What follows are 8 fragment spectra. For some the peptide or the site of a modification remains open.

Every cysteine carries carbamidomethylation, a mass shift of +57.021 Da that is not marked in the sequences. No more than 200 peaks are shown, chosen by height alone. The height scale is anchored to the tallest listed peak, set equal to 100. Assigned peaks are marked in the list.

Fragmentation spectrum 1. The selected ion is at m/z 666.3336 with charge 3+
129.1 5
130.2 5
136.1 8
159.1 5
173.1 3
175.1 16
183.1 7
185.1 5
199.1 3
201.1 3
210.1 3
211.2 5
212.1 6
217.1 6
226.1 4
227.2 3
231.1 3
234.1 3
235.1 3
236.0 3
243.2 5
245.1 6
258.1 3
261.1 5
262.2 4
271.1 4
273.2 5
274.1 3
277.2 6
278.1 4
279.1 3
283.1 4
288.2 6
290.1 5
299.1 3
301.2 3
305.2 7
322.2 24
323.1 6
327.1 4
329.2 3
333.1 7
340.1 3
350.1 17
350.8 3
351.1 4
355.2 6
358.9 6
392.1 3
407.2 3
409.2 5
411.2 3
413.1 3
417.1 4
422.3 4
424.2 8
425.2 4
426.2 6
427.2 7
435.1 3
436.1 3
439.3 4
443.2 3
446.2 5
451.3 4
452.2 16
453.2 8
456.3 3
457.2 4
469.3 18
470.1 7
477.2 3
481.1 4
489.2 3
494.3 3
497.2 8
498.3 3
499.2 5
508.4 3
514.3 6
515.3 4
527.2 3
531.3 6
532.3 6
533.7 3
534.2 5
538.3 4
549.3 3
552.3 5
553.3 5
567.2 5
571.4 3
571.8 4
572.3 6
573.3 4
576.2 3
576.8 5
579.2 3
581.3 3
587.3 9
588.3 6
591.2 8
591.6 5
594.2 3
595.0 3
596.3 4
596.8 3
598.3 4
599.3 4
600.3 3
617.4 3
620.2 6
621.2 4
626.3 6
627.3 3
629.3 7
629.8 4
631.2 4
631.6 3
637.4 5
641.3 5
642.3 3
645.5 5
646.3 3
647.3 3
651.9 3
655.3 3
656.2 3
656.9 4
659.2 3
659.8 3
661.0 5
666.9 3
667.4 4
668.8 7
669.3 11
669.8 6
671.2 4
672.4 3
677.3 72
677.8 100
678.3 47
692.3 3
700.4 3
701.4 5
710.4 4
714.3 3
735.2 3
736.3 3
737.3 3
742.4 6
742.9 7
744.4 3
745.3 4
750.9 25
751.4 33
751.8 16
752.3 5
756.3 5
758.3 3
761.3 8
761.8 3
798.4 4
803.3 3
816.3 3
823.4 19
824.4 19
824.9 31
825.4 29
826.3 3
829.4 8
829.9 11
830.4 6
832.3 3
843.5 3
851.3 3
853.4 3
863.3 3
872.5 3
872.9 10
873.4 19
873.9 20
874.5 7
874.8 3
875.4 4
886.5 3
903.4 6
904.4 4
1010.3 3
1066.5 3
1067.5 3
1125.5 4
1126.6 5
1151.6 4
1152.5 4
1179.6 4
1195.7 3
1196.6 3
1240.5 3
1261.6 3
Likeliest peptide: unknown

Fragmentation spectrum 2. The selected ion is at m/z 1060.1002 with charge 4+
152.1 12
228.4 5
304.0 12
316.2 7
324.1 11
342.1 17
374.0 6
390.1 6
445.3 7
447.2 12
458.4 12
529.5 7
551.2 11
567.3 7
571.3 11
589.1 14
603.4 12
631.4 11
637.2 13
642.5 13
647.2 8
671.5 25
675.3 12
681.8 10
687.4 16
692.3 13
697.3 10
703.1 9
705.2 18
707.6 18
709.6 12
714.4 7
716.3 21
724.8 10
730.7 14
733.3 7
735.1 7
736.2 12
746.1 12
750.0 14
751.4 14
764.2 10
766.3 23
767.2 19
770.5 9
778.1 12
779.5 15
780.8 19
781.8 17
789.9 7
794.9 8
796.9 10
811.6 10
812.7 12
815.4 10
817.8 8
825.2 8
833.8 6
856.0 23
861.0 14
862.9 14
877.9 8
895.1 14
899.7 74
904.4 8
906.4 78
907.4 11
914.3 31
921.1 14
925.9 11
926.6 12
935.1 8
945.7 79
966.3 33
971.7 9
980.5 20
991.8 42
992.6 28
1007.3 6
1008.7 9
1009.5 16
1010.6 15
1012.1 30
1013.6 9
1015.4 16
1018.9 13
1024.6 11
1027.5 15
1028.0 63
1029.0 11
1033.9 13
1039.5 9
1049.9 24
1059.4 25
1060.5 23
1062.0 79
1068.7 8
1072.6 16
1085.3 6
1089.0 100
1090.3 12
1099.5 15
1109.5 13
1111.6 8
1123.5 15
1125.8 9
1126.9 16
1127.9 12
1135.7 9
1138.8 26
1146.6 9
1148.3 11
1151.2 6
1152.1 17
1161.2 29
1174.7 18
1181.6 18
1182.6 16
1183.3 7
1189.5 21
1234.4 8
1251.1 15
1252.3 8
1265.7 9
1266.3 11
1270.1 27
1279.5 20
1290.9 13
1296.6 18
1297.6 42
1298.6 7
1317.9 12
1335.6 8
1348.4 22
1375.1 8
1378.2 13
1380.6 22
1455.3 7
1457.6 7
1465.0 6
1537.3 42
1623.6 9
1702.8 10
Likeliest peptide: unknown

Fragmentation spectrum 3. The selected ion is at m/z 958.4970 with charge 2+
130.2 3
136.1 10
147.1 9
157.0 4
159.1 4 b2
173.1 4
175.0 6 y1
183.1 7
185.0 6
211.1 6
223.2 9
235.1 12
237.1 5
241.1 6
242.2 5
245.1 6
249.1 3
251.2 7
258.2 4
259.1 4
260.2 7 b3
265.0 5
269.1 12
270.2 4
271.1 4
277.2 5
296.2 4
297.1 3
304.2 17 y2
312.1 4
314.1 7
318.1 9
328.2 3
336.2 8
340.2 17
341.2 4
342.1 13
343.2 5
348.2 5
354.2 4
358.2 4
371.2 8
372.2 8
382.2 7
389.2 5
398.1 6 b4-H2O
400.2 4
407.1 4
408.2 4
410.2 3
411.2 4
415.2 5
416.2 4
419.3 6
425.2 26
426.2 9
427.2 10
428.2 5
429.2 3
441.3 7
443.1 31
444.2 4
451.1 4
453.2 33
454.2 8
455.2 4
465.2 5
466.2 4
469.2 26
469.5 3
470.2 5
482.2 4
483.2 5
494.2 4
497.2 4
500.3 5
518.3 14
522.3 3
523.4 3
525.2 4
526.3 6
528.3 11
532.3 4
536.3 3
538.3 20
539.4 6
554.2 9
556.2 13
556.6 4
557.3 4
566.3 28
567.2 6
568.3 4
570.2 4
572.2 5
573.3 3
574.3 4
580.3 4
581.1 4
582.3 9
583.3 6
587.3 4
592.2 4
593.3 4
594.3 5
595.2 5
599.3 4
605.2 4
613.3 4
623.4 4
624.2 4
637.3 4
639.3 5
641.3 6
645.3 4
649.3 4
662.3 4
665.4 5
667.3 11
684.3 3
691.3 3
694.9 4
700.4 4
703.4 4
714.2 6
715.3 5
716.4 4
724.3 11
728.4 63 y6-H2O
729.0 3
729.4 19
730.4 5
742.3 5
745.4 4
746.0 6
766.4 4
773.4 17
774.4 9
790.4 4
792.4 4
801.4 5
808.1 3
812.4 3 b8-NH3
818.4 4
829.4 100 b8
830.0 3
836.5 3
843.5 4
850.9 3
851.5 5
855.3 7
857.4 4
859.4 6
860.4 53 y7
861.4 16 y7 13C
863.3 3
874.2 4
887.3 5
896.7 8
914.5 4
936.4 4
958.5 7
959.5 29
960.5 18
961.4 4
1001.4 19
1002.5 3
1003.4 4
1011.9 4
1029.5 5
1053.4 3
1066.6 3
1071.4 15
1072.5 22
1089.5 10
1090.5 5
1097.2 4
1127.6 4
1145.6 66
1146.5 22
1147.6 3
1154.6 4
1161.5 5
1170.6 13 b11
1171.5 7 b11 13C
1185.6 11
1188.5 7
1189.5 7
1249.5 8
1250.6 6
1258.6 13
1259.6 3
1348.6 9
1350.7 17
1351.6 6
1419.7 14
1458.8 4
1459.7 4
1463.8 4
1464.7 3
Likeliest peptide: TGTRLGENINNESILER
Confidence: less likely

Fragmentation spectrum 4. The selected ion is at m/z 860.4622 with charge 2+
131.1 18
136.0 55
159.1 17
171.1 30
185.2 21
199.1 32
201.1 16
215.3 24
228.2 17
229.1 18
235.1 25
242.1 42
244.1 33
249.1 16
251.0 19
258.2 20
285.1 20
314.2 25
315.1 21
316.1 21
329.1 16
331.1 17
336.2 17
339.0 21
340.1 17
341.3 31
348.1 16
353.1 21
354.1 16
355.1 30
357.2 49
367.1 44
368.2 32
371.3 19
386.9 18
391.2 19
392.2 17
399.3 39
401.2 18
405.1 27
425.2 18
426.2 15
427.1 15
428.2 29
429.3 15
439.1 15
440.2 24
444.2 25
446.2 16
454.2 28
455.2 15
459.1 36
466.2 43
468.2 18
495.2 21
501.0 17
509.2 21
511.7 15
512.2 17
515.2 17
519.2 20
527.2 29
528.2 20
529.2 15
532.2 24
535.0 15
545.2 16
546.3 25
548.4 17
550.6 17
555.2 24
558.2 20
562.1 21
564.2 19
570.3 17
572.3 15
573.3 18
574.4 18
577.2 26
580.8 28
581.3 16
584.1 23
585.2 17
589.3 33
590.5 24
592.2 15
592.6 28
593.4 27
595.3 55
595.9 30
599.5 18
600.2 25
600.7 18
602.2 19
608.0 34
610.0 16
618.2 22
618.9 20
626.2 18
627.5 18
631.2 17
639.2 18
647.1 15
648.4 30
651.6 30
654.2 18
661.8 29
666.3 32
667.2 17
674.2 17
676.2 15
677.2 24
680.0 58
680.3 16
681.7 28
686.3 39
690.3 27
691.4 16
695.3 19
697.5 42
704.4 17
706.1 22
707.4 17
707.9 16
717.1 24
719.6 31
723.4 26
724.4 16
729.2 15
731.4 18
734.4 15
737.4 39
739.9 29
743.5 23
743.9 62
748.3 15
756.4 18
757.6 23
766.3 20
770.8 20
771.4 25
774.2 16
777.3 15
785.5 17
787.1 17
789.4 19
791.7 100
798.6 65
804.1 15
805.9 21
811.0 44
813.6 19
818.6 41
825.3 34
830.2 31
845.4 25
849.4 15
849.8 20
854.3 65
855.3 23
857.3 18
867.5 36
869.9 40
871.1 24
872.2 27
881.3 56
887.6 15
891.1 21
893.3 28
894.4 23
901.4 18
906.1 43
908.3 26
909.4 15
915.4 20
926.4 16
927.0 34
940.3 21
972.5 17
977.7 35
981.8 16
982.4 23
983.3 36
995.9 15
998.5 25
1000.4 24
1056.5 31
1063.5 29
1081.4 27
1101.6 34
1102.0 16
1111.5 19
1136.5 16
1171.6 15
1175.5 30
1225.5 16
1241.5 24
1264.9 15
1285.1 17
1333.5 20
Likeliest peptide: unidentified

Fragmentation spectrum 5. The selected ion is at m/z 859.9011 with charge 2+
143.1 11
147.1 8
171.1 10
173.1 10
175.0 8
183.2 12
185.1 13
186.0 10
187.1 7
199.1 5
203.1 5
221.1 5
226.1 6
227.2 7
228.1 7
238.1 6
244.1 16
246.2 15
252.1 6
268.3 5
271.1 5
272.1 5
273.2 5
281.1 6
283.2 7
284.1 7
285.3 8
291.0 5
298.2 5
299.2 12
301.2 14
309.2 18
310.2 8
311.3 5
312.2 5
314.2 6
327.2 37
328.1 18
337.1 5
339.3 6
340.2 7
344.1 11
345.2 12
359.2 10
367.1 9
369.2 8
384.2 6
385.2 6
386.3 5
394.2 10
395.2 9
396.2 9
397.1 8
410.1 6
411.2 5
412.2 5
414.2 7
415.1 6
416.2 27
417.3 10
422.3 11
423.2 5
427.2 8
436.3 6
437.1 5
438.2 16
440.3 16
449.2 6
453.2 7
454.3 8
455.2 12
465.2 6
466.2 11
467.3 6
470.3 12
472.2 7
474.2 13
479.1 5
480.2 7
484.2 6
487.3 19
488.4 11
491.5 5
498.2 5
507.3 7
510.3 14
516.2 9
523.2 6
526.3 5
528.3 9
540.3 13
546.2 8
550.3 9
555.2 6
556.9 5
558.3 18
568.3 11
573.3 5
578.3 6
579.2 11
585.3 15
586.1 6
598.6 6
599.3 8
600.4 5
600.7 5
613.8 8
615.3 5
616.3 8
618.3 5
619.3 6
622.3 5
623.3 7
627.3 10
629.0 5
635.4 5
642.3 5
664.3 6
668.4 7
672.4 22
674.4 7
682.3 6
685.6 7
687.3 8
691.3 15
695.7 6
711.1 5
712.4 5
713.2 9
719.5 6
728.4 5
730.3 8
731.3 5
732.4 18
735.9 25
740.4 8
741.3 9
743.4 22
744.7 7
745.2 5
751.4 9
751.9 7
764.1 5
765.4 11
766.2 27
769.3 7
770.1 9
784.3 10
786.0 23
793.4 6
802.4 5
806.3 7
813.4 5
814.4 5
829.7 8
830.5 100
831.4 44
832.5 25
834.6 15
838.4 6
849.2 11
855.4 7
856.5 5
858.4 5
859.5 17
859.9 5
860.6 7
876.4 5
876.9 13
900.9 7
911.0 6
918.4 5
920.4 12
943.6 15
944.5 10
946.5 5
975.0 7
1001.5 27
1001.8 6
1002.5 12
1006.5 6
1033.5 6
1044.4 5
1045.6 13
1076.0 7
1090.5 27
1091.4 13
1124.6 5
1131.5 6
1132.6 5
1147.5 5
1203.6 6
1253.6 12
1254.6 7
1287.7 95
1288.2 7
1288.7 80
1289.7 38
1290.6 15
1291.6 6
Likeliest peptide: none found

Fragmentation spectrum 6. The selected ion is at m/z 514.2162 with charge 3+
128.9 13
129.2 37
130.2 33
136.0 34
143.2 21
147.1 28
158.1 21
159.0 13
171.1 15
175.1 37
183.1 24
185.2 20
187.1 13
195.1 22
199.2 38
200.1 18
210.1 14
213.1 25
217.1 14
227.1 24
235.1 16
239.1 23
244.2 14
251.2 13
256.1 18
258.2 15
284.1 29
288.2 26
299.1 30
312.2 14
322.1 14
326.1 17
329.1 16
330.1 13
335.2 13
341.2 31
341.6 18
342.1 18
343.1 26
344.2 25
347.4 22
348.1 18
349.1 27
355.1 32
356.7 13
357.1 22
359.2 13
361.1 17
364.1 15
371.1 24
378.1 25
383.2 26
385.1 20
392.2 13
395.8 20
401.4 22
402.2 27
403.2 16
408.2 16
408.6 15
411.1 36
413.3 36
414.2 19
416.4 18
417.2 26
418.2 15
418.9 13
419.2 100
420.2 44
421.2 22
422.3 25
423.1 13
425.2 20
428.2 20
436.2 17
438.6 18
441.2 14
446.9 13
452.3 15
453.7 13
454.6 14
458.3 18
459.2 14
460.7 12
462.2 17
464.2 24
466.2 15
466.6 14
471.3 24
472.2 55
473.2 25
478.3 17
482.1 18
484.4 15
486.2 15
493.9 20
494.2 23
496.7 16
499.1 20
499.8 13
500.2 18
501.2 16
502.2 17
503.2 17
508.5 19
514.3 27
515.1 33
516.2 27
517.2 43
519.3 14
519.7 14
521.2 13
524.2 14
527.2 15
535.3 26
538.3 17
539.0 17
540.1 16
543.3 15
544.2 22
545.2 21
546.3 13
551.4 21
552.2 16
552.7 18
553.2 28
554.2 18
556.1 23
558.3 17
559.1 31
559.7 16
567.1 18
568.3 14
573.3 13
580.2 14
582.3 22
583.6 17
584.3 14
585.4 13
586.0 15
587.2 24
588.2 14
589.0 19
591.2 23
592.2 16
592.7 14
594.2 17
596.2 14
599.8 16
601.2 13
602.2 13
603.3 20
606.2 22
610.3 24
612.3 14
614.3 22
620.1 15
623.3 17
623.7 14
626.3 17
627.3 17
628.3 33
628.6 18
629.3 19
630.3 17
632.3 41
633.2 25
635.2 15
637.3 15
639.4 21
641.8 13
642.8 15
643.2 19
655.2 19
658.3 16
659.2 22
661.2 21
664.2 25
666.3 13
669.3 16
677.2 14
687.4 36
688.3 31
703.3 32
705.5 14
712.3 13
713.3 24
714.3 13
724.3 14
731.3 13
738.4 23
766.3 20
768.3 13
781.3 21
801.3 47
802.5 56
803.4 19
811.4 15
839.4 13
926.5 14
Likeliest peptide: unassigned

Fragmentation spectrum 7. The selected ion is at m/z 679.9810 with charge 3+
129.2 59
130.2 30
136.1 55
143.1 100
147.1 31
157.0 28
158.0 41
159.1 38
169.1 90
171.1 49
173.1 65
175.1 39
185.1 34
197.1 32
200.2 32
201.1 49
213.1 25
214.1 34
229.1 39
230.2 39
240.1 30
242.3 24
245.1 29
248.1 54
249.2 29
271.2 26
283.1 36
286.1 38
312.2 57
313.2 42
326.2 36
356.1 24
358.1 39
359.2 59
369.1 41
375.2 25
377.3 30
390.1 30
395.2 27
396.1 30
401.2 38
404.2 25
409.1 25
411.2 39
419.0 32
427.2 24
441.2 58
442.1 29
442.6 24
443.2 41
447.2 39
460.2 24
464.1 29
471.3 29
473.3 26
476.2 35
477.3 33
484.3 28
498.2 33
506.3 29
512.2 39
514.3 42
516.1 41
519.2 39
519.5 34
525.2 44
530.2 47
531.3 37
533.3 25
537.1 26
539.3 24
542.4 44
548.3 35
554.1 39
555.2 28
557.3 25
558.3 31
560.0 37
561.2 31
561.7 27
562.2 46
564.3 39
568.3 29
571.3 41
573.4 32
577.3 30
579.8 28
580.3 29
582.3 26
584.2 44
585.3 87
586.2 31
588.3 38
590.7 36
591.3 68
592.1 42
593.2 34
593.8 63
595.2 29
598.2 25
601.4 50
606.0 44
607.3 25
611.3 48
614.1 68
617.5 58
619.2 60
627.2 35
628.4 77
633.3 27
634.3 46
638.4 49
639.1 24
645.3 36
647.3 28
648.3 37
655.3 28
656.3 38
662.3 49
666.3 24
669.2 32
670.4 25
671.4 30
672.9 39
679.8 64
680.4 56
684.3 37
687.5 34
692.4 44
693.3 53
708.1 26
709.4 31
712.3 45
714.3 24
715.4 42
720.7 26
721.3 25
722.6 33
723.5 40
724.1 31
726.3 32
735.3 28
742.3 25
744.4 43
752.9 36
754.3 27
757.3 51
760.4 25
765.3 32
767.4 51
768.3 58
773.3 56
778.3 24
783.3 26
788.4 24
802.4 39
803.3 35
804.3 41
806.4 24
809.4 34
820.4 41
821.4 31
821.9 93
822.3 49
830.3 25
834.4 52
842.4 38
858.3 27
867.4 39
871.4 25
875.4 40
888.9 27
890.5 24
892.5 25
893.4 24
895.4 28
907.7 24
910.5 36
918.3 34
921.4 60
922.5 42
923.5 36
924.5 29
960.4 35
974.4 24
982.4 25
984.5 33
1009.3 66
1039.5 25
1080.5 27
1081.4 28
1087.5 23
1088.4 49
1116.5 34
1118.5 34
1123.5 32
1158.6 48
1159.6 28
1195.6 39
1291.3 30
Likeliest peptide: unidentified

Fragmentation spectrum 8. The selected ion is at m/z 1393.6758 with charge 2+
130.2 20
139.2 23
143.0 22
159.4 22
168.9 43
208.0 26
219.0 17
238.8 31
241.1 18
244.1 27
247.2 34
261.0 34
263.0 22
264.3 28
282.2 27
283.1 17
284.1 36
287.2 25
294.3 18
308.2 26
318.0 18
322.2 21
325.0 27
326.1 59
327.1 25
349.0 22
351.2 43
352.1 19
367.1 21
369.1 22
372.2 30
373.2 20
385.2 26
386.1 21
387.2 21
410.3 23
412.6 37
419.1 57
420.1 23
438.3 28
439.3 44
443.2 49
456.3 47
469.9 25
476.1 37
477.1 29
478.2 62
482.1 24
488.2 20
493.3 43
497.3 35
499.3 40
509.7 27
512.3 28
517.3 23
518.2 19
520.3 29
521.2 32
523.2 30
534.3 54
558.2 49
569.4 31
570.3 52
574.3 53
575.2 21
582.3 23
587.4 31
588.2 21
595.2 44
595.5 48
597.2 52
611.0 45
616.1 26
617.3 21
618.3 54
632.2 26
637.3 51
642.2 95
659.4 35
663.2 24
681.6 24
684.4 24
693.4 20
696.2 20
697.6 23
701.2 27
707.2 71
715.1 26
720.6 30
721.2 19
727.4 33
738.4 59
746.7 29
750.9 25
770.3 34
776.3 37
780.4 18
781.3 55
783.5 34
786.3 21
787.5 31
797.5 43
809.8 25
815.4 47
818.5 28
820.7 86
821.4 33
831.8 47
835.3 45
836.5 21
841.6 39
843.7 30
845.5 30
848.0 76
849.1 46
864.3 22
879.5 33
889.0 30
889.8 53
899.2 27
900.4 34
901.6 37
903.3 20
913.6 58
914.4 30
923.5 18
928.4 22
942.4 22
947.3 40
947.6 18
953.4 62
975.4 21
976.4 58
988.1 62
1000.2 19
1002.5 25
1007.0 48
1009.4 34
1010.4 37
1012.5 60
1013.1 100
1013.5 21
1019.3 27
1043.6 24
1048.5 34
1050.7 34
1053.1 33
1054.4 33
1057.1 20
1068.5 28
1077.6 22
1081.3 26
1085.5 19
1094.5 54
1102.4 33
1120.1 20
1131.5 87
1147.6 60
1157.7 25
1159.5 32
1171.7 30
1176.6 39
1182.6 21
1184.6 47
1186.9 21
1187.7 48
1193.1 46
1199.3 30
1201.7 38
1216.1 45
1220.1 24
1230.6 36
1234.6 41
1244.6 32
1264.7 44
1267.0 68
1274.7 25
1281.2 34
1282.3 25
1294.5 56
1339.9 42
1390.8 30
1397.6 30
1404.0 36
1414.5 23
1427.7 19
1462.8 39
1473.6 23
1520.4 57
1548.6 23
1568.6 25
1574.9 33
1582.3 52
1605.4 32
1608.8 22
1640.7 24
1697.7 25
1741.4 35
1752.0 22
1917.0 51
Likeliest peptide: not identified

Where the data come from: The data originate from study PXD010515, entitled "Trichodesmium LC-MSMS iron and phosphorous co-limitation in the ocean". Sample organism: Trichodesmium erythraeum IMS101. Conditions of this sample: strain: IMS101. Proteolysis: trypsin. Note that the instrument was Orbitrap Fusion. Fragment m/z values are accurate only to about 0.5.